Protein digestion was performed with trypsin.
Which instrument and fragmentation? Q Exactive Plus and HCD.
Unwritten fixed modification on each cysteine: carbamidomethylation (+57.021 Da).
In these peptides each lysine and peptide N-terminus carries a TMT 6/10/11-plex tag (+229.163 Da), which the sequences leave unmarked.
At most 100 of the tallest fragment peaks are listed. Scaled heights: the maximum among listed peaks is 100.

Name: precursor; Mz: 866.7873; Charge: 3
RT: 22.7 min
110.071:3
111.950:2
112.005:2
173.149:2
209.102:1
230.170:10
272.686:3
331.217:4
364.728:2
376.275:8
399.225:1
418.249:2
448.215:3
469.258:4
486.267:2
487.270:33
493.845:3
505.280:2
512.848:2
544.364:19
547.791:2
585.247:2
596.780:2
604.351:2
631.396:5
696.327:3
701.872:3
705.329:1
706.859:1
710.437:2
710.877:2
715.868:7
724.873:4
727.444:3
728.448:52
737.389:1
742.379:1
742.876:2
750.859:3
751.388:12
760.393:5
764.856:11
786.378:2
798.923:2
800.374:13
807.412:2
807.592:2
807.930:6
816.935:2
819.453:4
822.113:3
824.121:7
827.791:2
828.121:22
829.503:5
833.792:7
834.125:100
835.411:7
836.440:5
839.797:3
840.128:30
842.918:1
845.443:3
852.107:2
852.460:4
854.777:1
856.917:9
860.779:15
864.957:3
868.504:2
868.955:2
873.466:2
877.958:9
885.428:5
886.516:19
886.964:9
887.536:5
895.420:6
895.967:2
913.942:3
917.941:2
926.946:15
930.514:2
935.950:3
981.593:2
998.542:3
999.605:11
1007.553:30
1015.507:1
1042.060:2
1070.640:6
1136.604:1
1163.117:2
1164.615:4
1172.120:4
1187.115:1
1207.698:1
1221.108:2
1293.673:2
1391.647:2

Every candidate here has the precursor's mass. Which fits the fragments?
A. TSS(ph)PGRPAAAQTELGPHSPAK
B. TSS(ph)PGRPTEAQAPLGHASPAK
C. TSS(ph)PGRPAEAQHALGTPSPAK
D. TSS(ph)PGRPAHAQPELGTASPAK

The answer is C. Match counts for b and y ions: 12 for A, 12 for B, 28 for C and 12 for D.

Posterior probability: 0.99
Ions assigned: 834.125 prec-H3PO4+++, 728.448 y5, 487.270 b3-H3PO4, 1007.553 y18++, 886.516 y7, 544.364 y3, 926.946 b16-H2O++, 860.779 prec-H2O+++, 800.374 b13++, 751.388 b13-H3PO4++, 999.605 y8, 764.856 b12++, 230.170 whole tag, 856.917 b14++, 886.964 b16-H3PO4++, 376.275 y1, 715.868 b12-H3PO4++, 895.420 b6, 1070.640 y9, 807.930 b14-H3PO4++, 631.396 y4, 836.440 b15-H3PO4++, 885.428 b15++, 829.503 y6, 852.460 y15++, 331.217 b1, 696.327 b11++, 110.071 immonium H, 998.542 y18-H2O++, 272.686 y3++, 448.215 b6++, 935.950 b16++, 868.504 y7-H2O, 930.514 y16++, 604.351 y10++, 585.247 b3, 710.437 y5-H2O, 596.780 b9++, 364.728 y5++, 418.249 b2, 1042.060 y19-H3PO4++, 981.593 y8-H2O, 1391.647 b11, 547.791 b9-H3PO4++, 1293.673 b11-H3PO4, 1207.698 y10, 399.225 b6-H3PO4++, 209.102 internal HA